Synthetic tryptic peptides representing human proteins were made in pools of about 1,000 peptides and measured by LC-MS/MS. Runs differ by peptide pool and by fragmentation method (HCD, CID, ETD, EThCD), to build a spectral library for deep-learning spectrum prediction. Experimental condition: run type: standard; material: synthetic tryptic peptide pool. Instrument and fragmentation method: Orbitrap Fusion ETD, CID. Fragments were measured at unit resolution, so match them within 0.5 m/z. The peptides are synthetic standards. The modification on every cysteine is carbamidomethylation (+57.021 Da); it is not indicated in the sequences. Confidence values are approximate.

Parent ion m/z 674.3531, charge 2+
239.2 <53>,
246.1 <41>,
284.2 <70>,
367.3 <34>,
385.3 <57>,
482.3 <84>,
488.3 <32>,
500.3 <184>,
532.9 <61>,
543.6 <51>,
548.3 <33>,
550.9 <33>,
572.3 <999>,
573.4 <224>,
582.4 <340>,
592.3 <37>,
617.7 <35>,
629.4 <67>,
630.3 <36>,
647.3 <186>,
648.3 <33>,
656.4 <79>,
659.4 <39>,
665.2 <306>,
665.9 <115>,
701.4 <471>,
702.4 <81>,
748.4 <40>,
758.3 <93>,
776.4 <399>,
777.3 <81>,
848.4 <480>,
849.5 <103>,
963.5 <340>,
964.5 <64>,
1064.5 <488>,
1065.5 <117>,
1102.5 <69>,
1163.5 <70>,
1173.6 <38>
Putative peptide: LAVTDFEPTQAR
Confidence in the match: firm, 99%
Other candidates: nothing close
PTMs: none | Formula: C59H94N16O20 | Share of listed intensity explained: 91% | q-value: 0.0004
Peak assignments: 246.1 y(2), 284.2 b(3), 367.3 b(4)-18, 385.3 b(4), 482.3 b(5)-18, 500.3 b(5), 532.9 y(9)(2+), 572.3 y(5), 573.4 y(5) 13C, 582.4 y(10)(2+), 629.4 b(6)-18, 647.3 b(6), 648.3 b(6) 13C, 665.2 prec-18(2+), 701.4 y(6), 702.4 y(6) 13C, 748.4 a(7), 758.3 b(7)-18, 776.4 b(7), 777.3 b(7) 13C, 848.4 y(7), 849.5 y(7) 13C, 963.5 y(8), 964.5 y(8) 13C, 1064.5 y(9), 1065.5 y(9) 13C, 1102.5 b(10), 1163.5 y(10), 1173.6 b(11)